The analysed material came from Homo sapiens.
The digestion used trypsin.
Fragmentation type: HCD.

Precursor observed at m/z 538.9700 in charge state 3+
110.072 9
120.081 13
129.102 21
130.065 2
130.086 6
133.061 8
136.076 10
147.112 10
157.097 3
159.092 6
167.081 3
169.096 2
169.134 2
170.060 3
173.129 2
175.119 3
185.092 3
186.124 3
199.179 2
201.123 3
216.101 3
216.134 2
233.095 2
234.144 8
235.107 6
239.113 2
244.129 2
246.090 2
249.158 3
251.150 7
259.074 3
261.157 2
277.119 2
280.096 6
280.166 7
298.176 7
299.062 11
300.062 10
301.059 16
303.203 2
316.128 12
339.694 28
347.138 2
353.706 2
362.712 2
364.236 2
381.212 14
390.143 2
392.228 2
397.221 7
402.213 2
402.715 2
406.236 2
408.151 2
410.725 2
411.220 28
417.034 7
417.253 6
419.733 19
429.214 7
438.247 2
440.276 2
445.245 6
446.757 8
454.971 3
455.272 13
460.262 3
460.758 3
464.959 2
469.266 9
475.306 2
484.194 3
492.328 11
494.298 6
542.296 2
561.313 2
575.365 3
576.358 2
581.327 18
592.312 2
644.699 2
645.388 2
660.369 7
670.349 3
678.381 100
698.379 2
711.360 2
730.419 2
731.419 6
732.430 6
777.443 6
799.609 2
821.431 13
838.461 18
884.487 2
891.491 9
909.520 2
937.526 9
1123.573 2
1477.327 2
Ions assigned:
110.07	imm(H)
120.08	imm(F)
129.10	y1-H2O
130.09	y1-NH3
147.11	y1
157.10	int PS-CO
167.08	int PS-H2O
169.13	b3-H2O^2
173.13	int SL-CO
185.09	int PS
201.12	int SL
216.13	y2-H2O
233.10	int TM
234.14	y2
235.11	int FS
239.11	int HT
246.09	int MN
251.15	int LH
261.16	int LF
280.17	int PSL-H2O
298.18	int PSL
339.69	y6^2
347.14	int TMN
353.71	b6-H2O^2
362.71	b6^2
364.24	int LLH
381.21	y3
410.73	b7-H2O^2
411.22	b7-NH3^2
419.73	b7^2
445.25	int PSLF
460.26	b8-H2O^2
460.76	b8-NH3^2
469.27	b8^2
475.31	b4-NH3
484.19	int HTMN
492.33	b4
494.30	y4
561.31	b10^2
575.37	b5-H2O
581.33	y5
660.37	y6-H2O
678.38	y6
777.44	y7
821.43	b7-NH3
838.46	b7
891.49	y8
937.53	b8
1123.57	y10
Peptide: KLLHTMNVPSLFSK
P(correct): 90%
Lower-ranked matches: none found
Modifications: none
Formula: C74H123N19O19S
Bonds covered: 9 of 13
Source protein: Biogenesis of lysosome-related organelles complex 1 subunit 4 (BLOC1S4, Q9NUP1)
Location: 172-185
Species: Homo sapiens
Observed mass: 1613.888 Da